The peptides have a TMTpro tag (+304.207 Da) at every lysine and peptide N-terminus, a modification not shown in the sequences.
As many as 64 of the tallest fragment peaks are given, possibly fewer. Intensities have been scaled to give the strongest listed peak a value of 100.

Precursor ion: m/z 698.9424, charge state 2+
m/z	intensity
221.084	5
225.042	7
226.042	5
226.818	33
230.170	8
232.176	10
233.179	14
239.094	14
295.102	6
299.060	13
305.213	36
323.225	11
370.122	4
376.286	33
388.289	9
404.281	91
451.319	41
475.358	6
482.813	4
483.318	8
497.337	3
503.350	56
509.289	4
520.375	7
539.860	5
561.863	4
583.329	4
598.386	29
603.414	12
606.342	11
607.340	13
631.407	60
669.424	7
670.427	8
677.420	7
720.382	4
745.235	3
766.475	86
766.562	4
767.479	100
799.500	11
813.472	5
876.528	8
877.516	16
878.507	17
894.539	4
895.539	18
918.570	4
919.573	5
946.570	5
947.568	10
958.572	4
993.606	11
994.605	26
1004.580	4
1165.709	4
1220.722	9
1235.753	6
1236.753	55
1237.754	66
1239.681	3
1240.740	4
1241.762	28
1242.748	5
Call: VVQPAFK
Posterior probability: 99%
Calculated monoisotopic mass: 1395.8735 Da; Error: -2.3 ppm; Cleavages seen: 6 of 6; Neutral mass: 1395.870 Da; Order not fixed by the main ion series: none
Fragment annotation:
b1: 404.281
y4: 766.475
b3: 631.407
b2: 503.350
y1: 451.319
intact tag: 305.213
a1: 376.286
y2: 598.386
a3: 603.414
b5: 799.500
y6: 993.606
y3: 669.424
a2: 475.358
b6: 946.570
y5: 894.539
a6: 918.570

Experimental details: For digestion, trypsin was used. The data come from Orbitrap Fusion Lumos.